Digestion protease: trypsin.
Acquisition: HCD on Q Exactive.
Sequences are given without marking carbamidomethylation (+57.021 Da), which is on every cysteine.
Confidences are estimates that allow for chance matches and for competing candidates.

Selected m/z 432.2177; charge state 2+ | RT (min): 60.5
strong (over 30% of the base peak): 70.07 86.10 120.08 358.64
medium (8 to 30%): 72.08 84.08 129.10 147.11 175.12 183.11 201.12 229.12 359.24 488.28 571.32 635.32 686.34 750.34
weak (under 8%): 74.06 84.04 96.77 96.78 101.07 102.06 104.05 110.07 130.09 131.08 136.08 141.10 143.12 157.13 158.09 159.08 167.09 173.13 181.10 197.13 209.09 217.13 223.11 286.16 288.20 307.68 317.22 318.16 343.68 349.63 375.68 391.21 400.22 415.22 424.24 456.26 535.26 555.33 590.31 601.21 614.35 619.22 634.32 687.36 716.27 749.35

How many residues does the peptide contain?
It has 7 residues.

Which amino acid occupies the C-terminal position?
Residue: arginine (R).

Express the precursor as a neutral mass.
862.421 Da; that is (m/z − 1.00728) times 2.

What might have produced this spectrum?
LDM(+15.99)EAIR
Estimated confidence: secure

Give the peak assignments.
175.12 y_1, 288.20 y_2, 359.24 y_3, 488.28 y_4, 635.32 y_5, 318.16 y_5++, 750.34 y_6, 375.68 y_6++, 229.12 b_2, 158.09 y_1-NH3, 571.32 y_5-CH4SO, 286.16 y_5-CH4SO++, 686.34 y_6-CH4SO, 343.68 y_6-CH4SO++, 201.12 a_2, 400.22 prec-CH4SO++, 84.04 immonium E-H2O, 86.10 immonium L/I, 102.06 immonium E, 104.05 immonium M